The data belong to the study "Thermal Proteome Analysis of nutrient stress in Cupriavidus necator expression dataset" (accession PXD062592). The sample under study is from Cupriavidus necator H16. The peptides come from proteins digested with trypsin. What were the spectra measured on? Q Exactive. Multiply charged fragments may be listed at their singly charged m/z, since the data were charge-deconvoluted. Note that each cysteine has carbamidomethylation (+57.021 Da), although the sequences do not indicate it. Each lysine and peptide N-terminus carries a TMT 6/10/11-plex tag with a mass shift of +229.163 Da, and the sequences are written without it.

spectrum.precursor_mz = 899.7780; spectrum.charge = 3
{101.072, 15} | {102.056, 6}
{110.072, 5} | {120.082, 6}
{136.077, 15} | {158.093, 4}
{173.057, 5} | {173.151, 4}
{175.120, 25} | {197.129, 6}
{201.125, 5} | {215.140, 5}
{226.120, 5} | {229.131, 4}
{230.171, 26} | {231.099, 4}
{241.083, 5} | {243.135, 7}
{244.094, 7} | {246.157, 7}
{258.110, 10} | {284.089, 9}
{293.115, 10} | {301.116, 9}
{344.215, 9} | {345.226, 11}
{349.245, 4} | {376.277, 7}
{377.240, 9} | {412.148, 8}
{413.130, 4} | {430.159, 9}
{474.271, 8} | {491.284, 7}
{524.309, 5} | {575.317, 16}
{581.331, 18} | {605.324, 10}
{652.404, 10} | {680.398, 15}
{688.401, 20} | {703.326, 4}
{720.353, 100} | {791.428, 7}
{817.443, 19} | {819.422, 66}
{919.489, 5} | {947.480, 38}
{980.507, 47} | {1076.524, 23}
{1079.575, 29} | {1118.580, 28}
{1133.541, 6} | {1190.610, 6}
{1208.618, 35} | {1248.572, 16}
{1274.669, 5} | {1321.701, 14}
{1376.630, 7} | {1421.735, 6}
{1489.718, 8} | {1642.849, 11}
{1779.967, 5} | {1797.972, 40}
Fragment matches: y1 = 175.12, y2 = 246.16, y3 = 345.23, y4 = 474.27, y5 = 575.32, y6 = 688.40, y7 = 817.44, y8 = 980.51, y9 = 1079.58, y10 = 1208.62, y11 = 1321.70, b1 = 344.22, b2 = 491.28, b3 = 605.32, b4 = 720.35, b5 = 819.42, b6 = 947.48, b7 = 1076.52, b8 = 1133.54, b9 = 1248.57, b10 = 1376.63, b11 = 1489.72, y1-NH3 = 158.09, y2-NH3 = 229.13, y10-H2O = 1190.61, b4-NH3 = 703.33, a5 = 791.43, a6 = 919.49, internal GD = 173.06, internal IT-H2O = 197.13, internal IT = 215.14, internal TE = 231.10, internal LE = 243.14, internal DQ = 244.09, internal QE = 258.11, internal YE = 293.12, internal GDQ = 301.12, internal QEGD = 430.16, imm Q = 101.07, imm E = 102.06, imm F = 120.08, imm Y = 136.08, tag ion = 230.17
Peptide call: NFNDVQEGDQLEVYEITEVAR
ID confidence: almost certain, 99%
Lower-ranked matches: nothing close
Mods: only the fixed ones
Molecular formula: C114[13C]4H182N29[15N]O42
Monoisotopic mass: 2696.3132 Da
Bonds covered: 20 of 20
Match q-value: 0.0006
From protein: Translation initiation factor IF-2 (infB, Q0K9B9)
Location: 940-960
Species: Cupriavidus necator
Measured neutral mass: 2696.312 Da
Residues the ladder does not order: none